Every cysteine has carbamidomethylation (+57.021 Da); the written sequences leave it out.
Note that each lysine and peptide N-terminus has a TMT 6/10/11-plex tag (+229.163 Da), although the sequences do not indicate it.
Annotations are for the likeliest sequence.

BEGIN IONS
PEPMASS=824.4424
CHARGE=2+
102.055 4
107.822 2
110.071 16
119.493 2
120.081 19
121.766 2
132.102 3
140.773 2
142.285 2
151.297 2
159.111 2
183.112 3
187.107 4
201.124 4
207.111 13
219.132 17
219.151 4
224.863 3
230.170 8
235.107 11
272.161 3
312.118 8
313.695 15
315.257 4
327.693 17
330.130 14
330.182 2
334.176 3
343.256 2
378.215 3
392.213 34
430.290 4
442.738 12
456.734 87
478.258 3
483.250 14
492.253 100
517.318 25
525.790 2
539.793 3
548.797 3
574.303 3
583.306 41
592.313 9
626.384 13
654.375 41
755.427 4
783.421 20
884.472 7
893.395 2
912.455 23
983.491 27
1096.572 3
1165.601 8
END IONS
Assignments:
132.102  y1 +L
219.132  y2 +S
343.256  b1 +L
430.290  b2 +S
517.318  b3 +S
654.375  b4 +H
783.421  b5 +E
912.455  b6 +E
456.734  b6(2+)
983.491  b7 +A
492.253  b7(2+)
1096.572  b8 +L
548.797  b8(2+)
592.313  b9(2+) +S
201.124  y2-18
483.250  b7-18(2+)
539.793  b8-18(2+)
1165.601  b9-18
583.306  b9-18(2+)
315.257  a1
626.384  a4
755.427  a5
884.472  a6
159.111  internal-VS-28
187.107  internal-VS
207.111  internal-SF-28
235.107  internal-SF
272.161  internal-ALS
312.118  internal-EEA-18
330.130  internal-EEA
334.176  internal-SFV
102.055  immonium E
110.071  immonium H
120.081  immonium F
230.170  tag ion
Plausible peptides:
1. LSSHEEALSFVSL 0.99
Elemental formula: C71[13C]4H119N16[15N]O24
Matched intensity: 83%
Cleavages seen: 11 of 12
Species: Homo sapiens
Cleavage: one end was not made by the enzyme

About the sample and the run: Species of origin: Homo sapiens. Experimental condition: material: lysate mix of HEK293, K-562, HepG2 cells and placenta; method: kinobeads pull-down, TMT labelled. Cleavage enzyme: trypsin.